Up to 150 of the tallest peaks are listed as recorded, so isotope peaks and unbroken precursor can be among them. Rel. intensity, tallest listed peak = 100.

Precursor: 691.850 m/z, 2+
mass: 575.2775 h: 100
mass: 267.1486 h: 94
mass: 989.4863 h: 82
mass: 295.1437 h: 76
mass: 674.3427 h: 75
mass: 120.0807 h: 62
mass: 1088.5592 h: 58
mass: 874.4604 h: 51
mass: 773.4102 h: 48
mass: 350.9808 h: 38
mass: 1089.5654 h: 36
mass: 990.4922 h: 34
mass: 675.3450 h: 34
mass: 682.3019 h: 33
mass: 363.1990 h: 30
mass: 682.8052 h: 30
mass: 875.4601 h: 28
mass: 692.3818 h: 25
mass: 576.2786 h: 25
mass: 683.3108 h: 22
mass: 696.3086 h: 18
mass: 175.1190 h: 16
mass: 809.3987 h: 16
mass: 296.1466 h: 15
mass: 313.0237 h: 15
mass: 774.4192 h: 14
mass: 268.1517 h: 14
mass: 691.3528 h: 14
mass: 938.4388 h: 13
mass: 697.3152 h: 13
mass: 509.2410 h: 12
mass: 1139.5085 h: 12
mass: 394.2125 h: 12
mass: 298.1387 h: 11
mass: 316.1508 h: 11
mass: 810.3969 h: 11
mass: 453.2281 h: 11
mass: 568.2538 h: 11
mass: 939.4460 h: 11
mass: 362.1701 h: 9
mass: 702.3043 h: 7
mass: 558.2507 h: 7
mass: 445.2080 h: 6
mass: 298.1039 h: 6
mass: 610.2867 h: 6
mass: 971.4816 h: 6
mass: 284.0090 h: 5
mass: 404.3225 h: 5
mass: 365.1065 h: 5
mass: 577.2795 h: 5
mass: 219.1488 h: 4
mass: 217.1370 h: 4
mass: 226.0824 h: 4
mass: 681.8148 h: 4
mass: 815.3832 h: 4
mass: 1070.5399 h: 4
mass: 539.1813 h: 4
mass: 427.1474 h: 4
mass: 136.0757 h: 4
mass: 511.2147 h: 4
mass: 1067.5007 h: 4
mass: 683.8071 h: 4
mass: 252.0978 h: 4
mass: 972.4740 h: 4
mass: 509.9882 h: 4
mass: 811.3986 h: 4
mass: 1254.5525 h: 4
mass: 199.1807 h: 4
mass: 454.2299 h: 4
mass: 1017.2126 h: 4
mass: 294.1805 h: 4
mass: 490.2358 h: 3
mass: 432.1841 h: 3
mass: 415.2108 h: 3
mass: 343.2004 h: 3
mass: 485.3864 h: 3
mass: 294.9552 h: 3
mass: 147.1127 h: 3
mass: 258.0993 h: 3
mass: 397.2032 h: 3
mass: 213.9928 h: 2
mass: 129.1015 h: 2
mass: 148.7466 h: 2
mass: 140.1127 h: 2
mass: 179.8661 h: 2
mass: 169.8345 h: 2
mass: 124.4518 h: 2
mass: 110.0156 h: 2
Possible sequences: {"FFVDTVVPDTSR": "99%"}
Molecular formula: C63H95N15O20; Share of listed intensity explained: 69%; Source protein: Protein UXT (UXT, Q9UBK9); Position in protein: 77-88; Taxon: Homo sapiens
Interpreted peaks: {"120.0807": "imm(F)", "175.1190": "y1", "267.1486": "a2", "268.1517": "a2 13C", "295.1437": "b2", "296.1466": "b2 13C", "298.1387": "int(VDT-H2O)", "316.1508": "int(VDT)", "362.1701": "int(FVD)", "363.1990": "y3", "394.2125": "b3", "509.2410": "b4", "558.2507": "y5-NH3", "575.2775": "y5", "576.2786": "y5 13C", "577.2795": "y5 13C2", "610.2867": "b5", "674.3427": "y6", "675.3450": "y6 13C", "773.4102": "y7", "774.4192": "y7 13C", "874.4604": "y8", "875.4601": "y8 13C", "971.4816": "y9-H2O", "989.4863": "y9", "990.4922": "y9 13C", "1070.5399": "y10-H2O", "1088.5592": "y10", "1089.5654": "y10 13C"}

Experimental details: Organism(s): Homo sapiens. Method used for fragmentation: HCD.